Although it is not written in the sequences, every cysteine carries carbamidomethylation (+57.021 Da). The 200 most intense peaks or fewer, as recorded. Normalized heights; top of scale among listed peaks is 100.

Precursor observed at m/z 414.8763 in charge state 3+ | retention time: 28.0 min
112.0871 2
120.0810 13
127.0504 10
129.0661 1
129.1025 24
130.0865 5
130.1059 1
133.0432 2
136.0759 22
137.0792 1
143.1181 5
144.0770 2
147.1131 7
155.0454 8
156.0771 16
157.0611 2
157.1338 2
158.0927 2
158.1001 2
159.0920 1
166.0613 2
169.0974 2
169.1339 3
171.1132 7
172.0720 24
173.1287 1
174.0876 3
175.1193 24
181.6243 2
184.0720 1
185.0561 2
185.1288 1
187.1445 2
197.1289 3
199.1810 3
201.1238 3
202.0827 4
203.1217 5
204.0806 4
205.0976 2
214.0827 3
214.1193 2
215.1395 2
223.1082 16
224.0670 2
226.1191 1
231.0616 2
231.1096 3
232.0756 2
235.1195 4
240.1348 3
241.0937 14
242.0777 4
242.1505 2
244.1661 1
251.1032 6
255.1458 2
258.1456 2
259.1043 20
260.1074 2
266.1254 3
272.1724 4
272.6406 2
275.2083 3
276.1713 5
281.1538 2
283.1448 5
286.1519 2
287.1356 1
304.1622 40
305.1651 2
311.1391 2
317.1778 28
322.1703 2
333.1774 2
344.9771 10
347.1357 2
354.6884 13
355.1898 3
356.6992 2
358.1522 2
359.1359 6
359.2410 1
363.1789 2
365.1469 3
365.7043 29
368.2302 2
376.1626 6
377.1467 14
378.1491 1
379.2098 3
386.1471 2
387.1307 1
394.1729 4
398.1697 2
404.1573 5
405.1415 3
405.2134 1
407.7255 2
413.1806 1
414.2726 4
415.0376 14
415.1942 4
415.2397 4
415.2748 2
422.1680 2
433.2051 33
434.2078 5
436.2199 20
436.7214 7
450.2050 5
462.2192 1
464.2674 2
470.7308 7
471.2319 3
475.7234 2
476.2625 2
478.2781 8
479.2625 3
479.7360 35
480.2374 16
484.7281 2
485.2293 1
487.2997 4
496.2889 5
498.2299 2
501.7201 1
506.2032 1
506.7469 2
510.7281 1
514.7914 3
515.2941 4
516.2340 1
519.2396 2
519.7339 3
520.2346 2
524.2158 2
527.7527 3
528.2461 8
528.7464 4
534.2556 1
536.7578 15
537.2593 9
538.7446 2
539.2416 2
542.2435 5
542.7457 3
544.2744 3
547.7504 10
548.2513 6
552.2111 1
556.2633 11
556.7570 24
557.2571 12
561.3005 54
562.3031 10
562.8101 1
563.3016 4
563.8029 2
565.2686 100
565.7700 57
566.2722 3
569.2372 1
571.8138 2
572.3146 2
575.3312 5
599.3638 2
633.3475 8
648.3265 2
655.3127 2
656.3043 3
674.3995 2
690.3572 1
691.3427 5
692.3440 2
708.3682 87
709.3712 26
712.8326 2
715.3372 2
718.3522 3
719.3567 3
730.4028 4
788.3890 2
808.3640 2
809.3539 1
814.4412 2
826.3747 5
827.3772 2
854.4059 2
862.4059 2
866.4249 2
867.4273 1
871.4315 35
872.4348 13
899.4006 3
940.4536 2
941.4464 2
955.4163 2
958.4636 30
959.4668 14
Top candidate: IGNSYFKEER, near certain
Modified residues: none
Cleavages seen: 9 of 9
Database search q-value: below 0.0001
Annotation: R-NH3 immonium at 112.0871, F immonium at 120.0810, Y immonium at 136.0759, Y immonium 13C at 137.0792, a2 at 143.1181, int GN-CO at 144.0770, y1-NH3 at 158.0927, b2 at 171.1132, int GN at 172.0720, int NS-CO at 174.0876, y1 at 175.1193, int NS-H2O at 184.0720, int NS at 202.0827, int SY-CO at 223.1082, int KE-H2O at 240.1348, int GNS-H2O at 241.0937, int SY at 251.1032, int KE at 258.1456, int GNS at 259.1043, int GNS 13C at 260.1074, y4-NH3++ at 272.6406, int FK at 276.1713, y4++ at 281.1538, int YF-CO at 283.1448, y2-H2O at 286.1519, y2-NH3 at 287.1356, y2 at 304.1622, y2 13C at 305.1651, int YF at 311.1391, int NSY-H2O at 347.1357, y5++ at 354.6884, y5++ 13C at 355.1898, int NSY at 365.1469, int SYF at 398.1697, int FKE at 405.2134, y3-H2O at 415.1942, int GNSY at 422.1680, y3 at 433.2051, y3 13C at 434.2078, y6++ at 436.2199, y6++ 13C at 436.7214, y7-H2O++ at 470.7308, y7-H2O++ 13C at 471.2319, y7++ at 479.7360, y7++ 13C at 480.2374, y8-H2O++ at 527.7527, y8-NH3++ at 528.2461, y8-NH3++ 13C at 528.7464, int FKEE at 534.2556, y8++ at 536.7578, y8++ 13C at 537.2593, y4-NH3 at 544.2744, y9-H2O++ at 556.2633, y9-NH3++ at 556.7570, y9-NH3++ 13C at 557.2571, y4 at 561.3005, y4 13C at 562.3031, y4 13C2 at 563.3016, y9++ at 565.2686, y9++ 13C at 565.7700, y9++ 13C2 at 566.2722, y5-H2O at 690.3572, y5-NH3 at 691.3427, y5-NH3 13C at 692.3440, y5 at 708.3682, y5 13C at 709.3712, y6-NH3 at 854.4059, y6 at 871.4315, y6 13C at 872.4348, y7-H2O at 940.4536, y7-NH3 at 941.4464, y7 at 958.4636, y7 13C at 959.4668

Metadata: Sample species: Cricetulus griseus. The sample: strain: CHO-K1GS (non-antibody producing); material: cell pellet; medium: CD FortiCHO with 4 mM L-glutamine; treatment: cycloheximide before harvest; dose: 100 µg/ml for 5 min; time: 96 h (exponential phase). Enzyme: trypsin. Fragment spectra were generated by HCD and measured on Orbitrap Eclipse.